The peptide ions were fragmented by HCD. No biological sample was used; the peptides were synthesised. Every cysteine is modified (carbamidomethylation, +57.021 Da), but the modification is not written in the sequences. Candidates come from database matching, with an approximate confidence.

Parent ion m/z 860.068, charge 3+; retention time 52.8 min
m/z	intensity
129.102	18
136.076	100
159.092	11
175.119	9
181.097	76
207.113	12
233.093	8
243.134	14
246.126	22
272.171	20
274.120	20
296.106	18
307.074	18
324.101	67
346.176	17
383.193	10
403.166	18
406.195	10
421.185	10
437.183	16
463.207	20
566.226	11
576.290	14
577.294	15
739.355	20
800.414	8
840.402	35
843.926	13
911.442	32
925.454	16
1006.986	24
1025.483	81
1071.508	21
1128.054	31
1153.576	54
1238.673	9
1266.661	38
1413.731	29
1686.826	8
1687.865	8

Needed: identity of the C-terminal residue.
Arginine, written R.

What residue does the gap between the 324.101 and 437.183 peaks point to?
Between the peaks lies a gap of 113.082, matching leucine or isoleucine (L/I), for which the residue mass is 113.084.

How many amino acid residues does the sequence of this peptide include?
19 residues in total.

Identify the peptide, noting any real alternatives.
YCLEYYSWFLKNATYICQR
Chance of being right: 0.99

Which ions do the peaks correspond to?
136.076 -> imm. Y | 1025.483 -> y8 | 324.101 -> b2 | 1153.576 -> y9 | 1266.661 -> y10 | 840.402 -> y6 | 911.442 -> y7 | 1128.054 -> y17^2 | 1413.731 -> y11 | 1006.986 -> y15^2 | 246.126 -> int. CL-CO | 1071.508 -> y16^2 | 739.355 -> y5 | 463.207 -> y3 | 274.120 -> int. CL | 296.106 -> a2 | 403.166 -> int. CLE | 925.454 -> y14^2 | 437.183 -> b3 | 577.294 -> y9^2 | 576.290 -> y4 | 243.134 -> int. LE | 843.926 -> y13^2 | 566.226 -> b4 | 159.092 -> imm. W | 406.195 -> int. LEY | 421.185 -> int. SWF | 175.119 -> y1 | 1686.826 -> y13 | 800.414 -> y12^2

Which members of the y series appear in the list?
y1, y3, y4, y5, y6, y7, y8, y9, y10, y11, y12, y13, y14, y15, y16 and y17.